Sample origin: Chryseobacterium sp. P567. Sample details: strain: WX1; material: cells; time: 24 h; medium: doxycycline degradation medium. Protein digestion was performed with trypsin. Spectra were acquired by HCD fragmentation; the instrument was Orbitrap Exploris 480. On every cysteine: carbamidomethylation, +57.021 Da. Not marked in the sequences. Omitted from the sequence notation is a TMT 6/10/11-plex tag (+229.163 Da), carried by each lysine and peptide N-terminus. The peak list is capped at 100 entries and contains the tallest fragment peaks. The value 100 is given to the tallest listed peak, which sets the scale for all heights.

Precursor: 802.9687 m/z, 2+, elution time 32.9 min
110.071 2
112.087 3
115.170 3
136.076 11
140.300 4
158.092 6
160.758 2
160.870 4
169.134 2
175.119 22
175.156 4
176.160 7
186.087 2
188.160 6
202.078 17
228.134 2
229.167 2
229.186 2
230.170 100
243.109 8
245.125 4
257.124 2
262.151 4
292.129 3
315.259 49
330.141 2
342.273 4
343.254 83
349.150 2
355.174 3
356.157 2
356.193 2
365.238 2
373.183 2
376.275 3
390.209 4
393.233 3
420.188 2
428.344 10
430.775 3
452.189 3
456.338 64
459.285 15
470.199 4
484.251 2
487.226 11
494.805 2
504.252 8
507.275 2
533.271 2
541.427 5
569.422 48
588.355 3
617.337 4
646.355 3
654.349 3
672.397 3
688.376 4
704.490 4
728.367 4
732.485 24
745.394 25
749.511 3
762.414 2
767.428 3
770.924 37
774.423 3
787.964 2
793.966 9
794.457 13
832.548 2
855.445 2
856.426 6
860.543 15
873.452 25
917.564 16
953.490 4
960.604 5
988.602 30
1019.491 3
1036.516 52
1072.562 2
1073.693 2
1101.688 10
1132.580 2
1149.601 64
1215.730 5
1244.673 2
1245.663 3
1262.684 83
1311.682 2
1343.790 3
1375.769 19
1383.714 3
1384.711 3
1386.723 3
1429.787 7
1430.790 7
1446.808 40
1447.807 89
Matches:
1) IILYQGAINQSR 99%
Chemical formula: C69[13C]4H122N19[15N]O20
Monoisotopic mass: 1603.9249 Da
Share of listed intensity explained: 72%
Bonds covered: 11 of 11
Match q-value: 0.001
Source protein: Glycosyltransferase (EU348_18970, A0A411DS39)
Protein positions: 188-199
Measured neutral mass: 1603.923 Da
Order not shown by the fragments: none
Explained peaks: 230.170: whole tag; 343.254: b_1; 1262.684: y_11; 456.338: b_2; 1149.601: y_10; 1036.516: y_9; 315.259: a_1; 569.422: b_3; 988.602: b_7; 873.452: y_8; 745.394: y_7; 732.485: b_4; 175.119: y_1; 917.564: b_6; 860.543: b_5; 794.457: p-17^2; 487.226: y_4-17; 136.076: immonium Y; 1101.688: b_8; 428.344: a_2; 793.966: p-18^2; 504.252: y_4; 243.109: int(NQ); 856.426: y_8-17; 158.092: y_1-17; 1215.730: b_9; 960.604: a_7; 541.427: a_3; 245.125: y_2-17; 262.151: y_2; 617.337: y_5; 688.376: y_6; 728.367: y_7-17; 704.490: a_4; 390.209: y_3; 292.129: int(YQ); 1019.491: y_9-17; 112.087: immonium R-17; 1245.663: y_11-17; 1343.790: b_10; 373.183: y_3-17; 855.445: y_8-18; 420.188: int(YQGA); 1132.580: y_10-17; 356.193: int(INQ); 832.548: a_5; 186.087: int(QG); 330.141: int(NQS); 1073.693: a_8; 349.150: int(YQG); 228.134: int(IN); 1244.673: y_11-18; 257.124: int(QGA)